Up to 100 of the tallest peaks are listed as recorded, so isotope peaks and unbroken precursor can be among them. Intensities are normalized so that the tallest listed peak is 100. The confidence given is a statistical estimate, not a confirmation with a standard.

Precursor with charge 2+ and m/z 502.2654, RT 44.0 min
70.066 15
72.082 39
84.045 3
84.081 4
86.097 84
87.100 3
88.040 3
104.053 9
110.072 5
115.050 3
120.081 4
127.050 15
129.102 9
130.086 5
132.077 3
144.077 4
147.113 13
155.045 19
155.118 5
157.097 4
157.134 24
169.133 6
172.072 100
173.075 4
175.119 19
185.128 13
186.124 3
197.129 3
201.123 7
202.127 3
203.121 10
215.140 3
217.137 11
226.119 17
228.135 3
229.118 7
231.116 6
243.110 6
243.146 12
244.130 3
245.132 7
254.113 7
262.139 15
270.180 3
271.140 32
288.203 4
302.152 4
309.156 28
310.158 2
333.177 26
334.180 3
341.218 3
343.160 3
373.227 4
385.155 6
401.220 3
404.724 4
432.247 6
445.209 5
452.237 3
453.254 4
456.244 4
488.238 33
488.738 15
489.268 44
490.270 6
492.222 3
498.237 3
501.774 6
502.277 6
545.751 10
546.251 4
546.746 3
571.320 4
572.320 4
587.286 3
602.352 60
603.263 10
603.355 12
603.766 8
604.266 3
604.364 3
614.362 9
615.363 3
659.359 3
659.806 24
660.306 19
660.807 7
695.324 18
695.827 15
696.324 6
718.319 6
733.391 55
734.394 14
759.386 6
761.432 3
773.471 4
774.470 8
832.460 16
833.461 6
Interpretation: GNVMLGVADK (prob. 0.99)
Modifications: none; Backbone bonds with an ion: 8 of 9; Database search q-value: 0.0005
Marked peaks:
m/z 172.072: b2+
m/z 86.097: immonium L/I
m/z 602.352: y6+
m/z 733.391: y7+
m/z 489.268: y5+
m/z 72.082: immonium V
m/z 271.140: b3+
m/z 333.177: y3+
m/z 155.045: b2-NH3+
m/z 832.460: y8+
m/z 262.139: y2+
m/z 734.394: y7+ isotope
m/z 147.113: y1+
m/z 243.146: a3+
m/z 603.355: y6+ isotope
m/z 217.137: internal-ML-CO
m/z 203.121: internal-VM-CO
m/z 129.102: y1-H2O+
m/z 104.053: immonium M
m/z 254.113: b3-NH3+
m/z 245.132: internal-ML
m/z 432.247: y4+
m/z 490.270: y5+ isotope
m/z 833.461: y8+ isotope
m/z 385.155: b4-NH3+
m/z 231.116: internal-VM
m/z 130.086: y1-NH3+
m/z 84.081: immonium K-NH3
m/z 157.097: internal-GV
m/z 144.077: a2+
m/z 302.152: internal-MLG
m/z 173.075: b2+ isotope
m/z 270.180: internal-LGV
m/z 87.100: immonium L/I isotope
m/z 401.220: internal-VMLG
m/z 334.180: y3+ isotope
m/z 228.135: internal-GVA
m/z 341.218: internal-LGVA
m/z 498.237: b5-NH3+
m/z 244.130: y2-H2O+
m/z 88.040: immonium D
m/z 604.364: y6+ 2nd isotope
m/z 343.160: internal-GVAD

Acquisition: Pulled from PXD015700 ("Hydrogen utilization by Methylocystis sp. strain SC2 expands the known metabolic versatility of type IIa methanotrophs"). Species sampled: Methylocystis hydrogenophila. Enzymatic digestion was performed using trypsin. The data come from Q Exactive.